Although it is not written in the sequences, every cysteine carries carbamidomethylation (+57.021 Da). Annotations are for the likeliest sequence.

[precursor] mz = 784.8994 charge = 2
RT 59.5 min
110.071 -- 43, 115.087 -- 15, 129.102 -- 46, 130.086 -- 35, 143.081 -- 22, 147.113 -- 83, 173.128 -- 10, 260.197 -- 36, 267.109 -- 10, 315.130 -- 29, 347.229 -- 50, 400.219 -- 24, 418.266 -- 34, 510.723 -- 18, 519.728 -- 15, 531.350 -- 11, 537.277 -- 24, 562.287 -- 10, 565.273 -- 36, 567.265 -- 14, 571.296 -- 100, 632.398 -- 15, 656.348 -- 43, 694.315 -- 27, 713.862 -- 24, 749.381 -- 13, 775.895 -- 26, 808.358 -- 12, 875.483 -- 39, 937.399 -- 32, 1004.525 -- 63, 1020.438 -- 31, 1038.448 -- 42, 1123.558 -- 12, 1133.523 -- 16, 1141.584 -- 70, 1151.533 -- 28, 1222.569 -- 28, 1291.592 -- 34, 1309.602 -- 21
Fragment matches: y1 +K (147.113); y2 +L (260.197); y3 +S (347.229); y4 +A (418.266); y5 +L (531.350); y6 +T (632.398); y8 +NE (875.483); y9 +E (1004.525); y10 +H (1141.584); y10++ (571.296); y12++ +GL (656.348); y13++ +D (713.862); y14++ +A (749.381); b2 +AA (143.081); b4 +DG (315.130); b6 +LH (565.273); b7 +E (694.315); b8 +N (808.358); b9 +E (937.399); b10 +T (1038.448); b10++ (519.728); b11 +L (1151.533); b12 +A (1222.569); b13 +S (1309.602); y1-H2O (129.102); y1-NH3 (130.086); y10-H2O++ (562.287); b10-H2O (1020.438); b10-H2O++ (510.723); b11-H2O (1133.523); b11-H2O++ (567.265); b13-H2O (1291.592); a2 (115.087); a6 (537.277); precursor-H2O++ (775.895); internal HE (267.109); H immonium (110.071)
Best match: AADGLHENETLASLK
Assignment confidence: 99%
PTMs: none
Formula: C66H109N19O25
Calculated monoisotopic mass: 1567.7842 Da
Error: +0.0 ppm
Cleavages seen: 14 of 14
Species: Bos taurus
Measured neutral mass: 1567.784 Da
Cleavage: one end was not made by the enzyme
Order taken from the database: none

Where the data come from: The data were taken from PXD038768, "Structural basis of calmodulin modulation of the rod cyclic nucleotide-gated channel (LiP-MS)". The material is from Bos taurus. The proteins underwent trypsin digestion. Setup: Orbitrap Exploris 480, HCD.